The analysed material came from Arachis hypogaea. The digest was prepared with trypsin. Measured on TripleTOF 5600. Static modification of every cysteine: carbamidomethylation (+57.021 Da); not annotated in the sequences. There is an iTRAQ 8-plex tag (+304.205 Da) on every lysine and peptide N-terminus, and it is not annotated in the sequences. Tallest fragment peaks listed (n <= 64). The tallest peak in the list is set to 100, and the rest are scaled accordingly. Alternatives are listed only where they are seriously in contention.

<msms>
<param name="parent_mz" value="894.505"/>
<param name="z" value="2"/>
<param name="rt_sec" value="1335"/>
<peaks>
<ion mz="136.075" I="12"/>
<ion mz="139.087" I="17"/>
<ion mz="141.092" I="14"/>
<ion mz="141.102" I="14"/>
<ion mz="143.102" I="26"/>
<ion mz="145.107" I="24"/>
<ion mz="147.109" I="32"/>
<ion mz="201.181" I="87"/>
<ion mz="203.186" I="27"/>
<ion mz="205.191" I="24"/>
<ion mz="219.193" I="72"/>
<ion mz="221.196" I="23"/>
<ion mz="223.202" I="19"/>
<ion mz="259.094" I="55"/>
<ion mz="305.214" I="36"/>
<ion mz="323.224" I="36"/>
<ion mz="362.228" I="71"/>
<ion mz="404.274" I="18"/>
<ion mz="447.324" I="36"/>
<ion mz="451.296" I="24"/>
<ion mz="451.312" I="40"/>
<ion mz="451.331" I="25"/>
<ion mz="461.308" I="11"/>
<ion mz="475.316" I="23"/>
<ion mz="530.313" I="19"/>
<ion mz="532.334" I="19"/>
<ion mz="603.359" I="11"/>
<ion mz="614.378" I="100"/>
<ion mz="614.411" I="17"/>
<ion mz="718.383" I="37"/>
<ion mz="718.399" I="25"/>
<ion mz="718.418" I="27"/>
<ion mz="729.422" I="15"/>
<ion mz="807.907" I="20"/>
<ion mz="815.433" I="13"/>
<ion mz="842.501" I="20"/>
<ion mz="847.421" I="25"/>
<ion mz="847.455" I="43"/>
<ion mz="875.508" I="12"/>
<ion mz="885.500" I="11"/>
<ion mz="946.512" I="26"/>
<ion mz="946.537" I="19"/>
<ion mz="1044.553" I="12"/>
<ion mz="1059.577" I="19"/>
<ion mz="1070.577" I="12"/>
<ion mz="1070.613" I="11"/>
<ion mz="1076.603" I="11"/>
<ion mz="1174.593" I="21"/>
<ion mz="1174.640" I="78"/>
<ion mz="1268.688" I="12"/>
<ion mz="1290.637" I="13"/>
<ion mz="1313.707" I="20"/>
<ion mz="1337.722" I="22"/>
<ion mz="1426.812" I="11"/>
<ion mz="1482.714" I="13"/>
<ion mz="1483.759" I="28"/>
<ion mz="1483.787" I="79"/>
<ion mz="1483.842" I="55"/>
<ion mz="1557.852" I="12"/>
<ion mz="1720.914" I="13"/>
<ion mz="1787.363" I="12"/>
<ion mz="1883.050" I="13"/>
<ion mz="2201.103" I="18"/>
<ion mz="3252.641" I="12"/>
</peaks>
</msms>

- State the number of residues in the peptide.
  11 residues in total.

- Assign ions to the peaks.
  imm Y at 136.075; intact tag at 305.214; b1 at 362.228; a2 at 447.324; y1 at 451.312; b2 at 475.316; b3 at 532.334; y2 at 614.378; b5 at 718.399; y3 at 729.422; y4 at 842.501; b6 at 847.455; prec-18(2+) at 885.500; b7 at 946.512; y6 at 1070.613; b9 at 1174.640; y9 at 1313.707

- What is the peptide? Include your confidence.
  GLGADEVLDYK 0.99

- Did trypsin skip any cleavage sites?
  Zero.

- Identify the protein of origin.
  Enoyl reductase (ER) domain-containing protein (Ahy_B03g067317, A0A445A6F4), residues 207 to 217; the same sequence is also encoded elsewhere (other genes: 1).

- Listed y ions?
  y1, y2, y3, y4, y6 and y9.

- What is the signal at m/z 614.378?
  m/z 614.378 corresponds to y2, i.e. the last 2 residues (YK), charge 1+.